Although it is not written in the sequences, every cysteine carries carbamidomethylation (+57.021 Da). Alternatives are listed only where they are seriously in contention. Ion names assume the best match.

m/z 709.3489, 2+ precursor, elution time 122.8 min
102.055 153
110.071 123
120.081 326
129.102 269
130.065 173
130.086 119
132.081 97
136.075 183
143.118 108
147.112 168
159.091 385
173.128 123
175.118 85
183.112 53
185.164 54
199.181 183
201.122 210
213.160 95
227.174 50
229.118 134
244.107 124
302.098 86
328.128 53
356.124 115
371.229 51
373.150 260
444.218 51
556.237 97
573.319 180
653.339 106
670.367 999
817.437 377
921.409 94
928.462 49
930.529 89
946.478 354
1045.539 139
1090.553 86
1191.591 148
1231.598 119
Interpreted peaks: {"y1": 175.12, "y5": 573.32, "y6": 670.37, "y7": 817.44, "y8": 946.48, "y9": 1045.54, "y11": 1231.60, "b2": 244.11, "b3": 373.15, "y6-NH3": 653.34, "y8-H2O": 928.46, "int EV-CO": 201.12, "int EV": 229.12, "imm E": 102.06, "imm F": 120.08, "imm W": 159.09}
Plausible peptides:
1. WGEVEFPPPFGR: 99%
Modifications: none
Mass error: +0.4 ppm

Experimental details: Sample origin: Mytilus edulis. Recorded for this sample: material: digestive gland mitochondria; extract: phosphoprotein enrichment; treatment: hypoxia-reoxygenation (10 min anoxia, 15 min reoxygenation). Proteolysis was carried out with trypsin. Mass spectrometer: Q Exactive.